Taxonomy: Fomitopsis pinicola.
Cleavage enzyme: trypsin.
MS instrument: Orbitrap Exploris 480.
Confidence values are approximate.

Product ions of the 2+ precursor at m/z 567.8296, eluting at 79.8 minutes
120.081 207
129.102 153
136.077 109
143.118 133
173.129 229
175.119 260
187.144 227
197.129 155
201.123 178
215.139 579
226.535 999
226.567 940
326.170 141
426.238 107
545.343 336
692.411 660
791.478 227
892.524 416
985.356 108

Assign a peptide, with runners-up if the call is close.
{"ELTVFSAVLR": "firm"}

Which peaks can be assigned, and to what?
120.08 immonium F, 173.13 internal-TV-CO, 175.12 y1, 201.12 internal-TV, 215.14 a2, 326.17 b3-H2O, 545.34 y5, 692.41 y6, 791.48 y7, 892.52 y8